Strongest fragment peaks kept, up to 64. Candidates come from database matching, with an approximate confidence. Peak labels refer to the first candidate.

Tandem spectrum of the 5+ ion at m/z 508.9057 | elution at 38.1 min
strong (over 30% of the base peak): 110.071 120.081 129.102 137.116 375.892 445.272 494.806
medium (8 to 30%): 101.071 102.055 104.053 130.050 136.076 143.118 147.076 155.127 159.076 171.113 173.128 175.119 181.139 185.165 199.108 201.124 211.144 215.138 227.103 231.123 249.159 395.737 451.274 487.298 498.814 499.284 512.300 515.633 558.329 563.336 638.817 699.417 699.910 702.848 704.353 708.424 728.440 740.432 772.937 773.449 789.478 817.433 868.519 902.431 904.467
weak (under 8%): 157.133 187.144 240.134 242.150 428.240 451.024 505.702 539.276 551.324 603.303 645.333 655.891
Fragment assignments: 175.119 is y1 +R, 215.138 is y5+++, 395.737 is y6++ +F, 445.272 is y7++ +V, 494.806 is y8++ +V, 563.336 is y9++ +H, 375.892 is y9+++, 655.891 is y11++ +GK, 699.417 is y12++ +S, 772.937 is y13++ +F, 515.633 is y13+++, 558.329 is y14+++ +K, 740.432 is b6, 868.519 is b7 +K, 498.814 is b8++ +K, 708.424 is b12++, 551.324 is b14+++ +HV, 773.449 is y6-NH3, 699.910 is b12-NH3++, 185.165 is a2, 101.071 is imm Q, 102.055 is imm E, 110.071 is imm H, 120.081 is imm F
Interpretation: LVRELEKKFSGKHVVFIAQRR (0.99)
Mods: none
Matched intensity: 47%
Cleavages seen: 11 of 20
Measured neutral mass: 2539.492 Da

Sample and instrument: The biological source of the sample is Homo sapiens. Recorded for this sample: strain: MCF-7; material: cell lysate; method: SILAC, Q Exactive; silac pair: MCF-7 vs MCF-7 control. Proteins were cut into peptides with trypsin. Note that fragmentation was by HCD.